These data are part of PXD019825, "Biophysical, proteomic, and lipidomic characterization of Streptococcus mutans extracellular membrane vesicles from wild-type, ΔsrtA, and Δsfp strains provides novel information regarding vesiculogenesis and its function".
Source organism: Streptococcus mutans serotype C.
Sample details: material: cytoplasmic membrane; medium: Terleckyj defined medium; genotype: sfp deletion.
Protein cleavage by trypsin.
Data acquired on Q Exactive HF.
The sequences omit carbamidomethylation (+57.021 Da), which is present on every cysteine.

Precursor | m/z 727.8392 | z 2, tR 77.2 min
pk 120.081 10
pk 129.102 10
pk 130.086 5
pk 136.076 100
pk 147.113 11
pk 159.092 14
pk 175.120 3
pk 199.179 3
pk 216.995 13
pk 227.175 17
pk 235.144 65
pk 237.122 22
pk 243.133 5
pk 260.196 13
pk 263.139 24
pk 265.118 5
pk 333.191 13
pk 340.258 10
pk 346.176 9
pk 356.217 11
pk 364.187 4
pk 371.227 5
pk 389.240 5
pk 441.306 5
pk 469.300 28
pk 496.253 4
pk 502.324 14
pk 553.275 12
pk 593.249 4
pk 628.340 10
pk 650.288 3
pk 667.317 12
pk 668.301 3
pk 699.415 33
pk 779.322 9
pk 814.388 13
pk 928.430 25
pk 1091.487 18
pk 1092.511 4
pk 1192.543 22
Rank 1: VYTYNFNGYWK
ID confidence: 99%
Modifications: none | Calculated monoisotopic mass: 1453.6667 Da | Precursor mass error: -1.9 ppm | Intensity explained: 67% | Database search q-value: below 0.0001 | Species: Streptococcus mutans
Identified fragments: imm Y 136.08, a2 235.14, y7 928.43, b2 263.14, internal-YT-28 237.12, y9 1192.54, y8 1091.49, imm W 159.09, y2 333.19, y6 814.39, y5 667.32, y4 553.28, y1 147.11, imm F 120.08, y1-18 129.10, b3-18 346.18, y1-17 130.09, internal-YT 265.12, y3 496.25, b3 364.19, y5-17 650.29